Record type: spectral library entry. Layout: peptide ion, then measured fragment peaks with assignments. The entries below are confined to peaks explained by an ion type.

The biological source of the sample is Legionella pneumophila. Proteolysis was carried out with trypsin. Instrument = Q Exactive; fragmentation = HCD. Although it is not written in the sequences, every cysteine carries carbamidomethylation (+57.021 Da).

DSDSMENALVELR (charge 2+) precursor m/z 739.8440
102.0554 11 Imm-E
104.0534 7 Imm-M
158.0925 9 y(1)-NH3
175.0714 26 a(2)
175.1189 45 y(1)
185.0557 28 b(2)-H2O
203.0662 47 b(2)
215.1390 5 internal EL-CO
219.0796 8 internal SM
243.1340 8 internal EL
244.0928 5 internal EN
261.0907 7 internal ME
288.2031 70 y(2)
290.0982 6 a(3)
300.0823 37 b(3)-H2O
318.0930 26 b(3)
387.1151 41 b(4)-H2O
405.1248 43 b(4)
417.2457 68 y(3)
516.3147 62 y(4)
629.3991 59 y(5)
647.2008 5 b(6)-H2O
700.4345 37 y(6)
814.4791 86 y(7)
833.2645 6 b(8)-NH3
850.2875 7 b(8)
925.5098 20 y(8)-H2O
943.5209 100 y(8)
946.3448 5 b(9)-NH3
1074.5635 54 y(9)
1161.5951 35 y(10)
1276.6223 6 y(11)
Chance of being right: 99%